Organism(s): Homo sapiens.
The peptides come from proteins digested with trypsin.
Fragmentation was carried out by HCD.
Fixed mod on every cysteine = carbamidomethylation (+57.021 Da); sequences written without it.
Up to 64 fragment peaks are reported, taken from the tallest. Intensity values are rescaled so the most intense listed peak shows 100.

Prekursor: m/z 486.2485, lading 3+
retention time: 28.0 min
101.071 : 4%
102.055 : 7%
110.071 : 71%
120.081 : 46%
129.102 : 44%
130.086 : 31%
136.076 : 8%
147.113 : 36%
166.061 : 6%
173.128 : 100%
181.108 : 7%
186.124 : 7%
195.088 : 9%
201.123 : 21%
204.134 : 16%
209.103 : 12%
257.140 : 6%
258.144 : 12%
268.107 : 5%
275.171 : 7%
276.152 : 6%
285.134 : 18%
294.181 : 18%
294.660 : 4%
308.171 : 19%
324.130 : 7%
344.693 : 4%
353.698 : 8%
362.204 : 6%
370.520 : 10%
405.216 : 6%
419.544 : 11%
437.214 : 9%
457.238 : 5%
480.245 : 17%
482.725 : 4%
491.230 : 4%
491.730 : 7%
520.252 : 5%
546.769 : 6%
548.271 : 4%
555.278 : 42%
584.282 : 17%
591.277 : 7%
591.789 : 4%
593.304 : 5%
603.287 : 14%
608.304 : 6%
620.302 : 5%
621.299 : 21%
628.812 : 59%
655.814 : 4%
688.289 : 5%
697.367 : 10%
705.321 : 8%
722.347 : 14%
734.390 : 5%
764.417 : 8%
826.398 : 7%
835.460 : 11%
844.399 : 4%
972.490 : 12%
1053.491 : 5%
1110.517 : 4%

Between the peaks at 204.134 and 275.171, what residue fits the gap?
That is a gap of 71.037, so it matches alanine (A) (residue mass 71.037).

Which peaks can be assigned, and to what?
- 101.071: imm Q
- 110.071: imm H
- 120.081: imm F
- 129.102: y1-18
- 130.086: y1-17
- 136.076: imm Y
- 147.113: y1
- 173.128: a2
- 186.124: y2-18
- 201.123: b2
- 204.134: y2
- 257.140: internal FH-28
- 258.144: y3-17
- 275.171: y3
- 285.134: internal FH
- 362.204: y4
- 370.520: y9(3+)
- 405.216: y7(2+)
- 419.544: y10(3+)
- 457.238: y11(3+)
- 480.245: prec-18(3+)
- 546.769: y9-17(2+)
- 548.271: b8(2+)
- 555.278: y9(2+)
- 591.789: b9(2+)
- 620.302: y10-17(2+)
- 628.812: y10(2+)
- 655.814: b11(2+)
- 972.490: y8

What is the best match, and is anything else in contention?
SLFHYRQYSAGK
Match confidence: 99%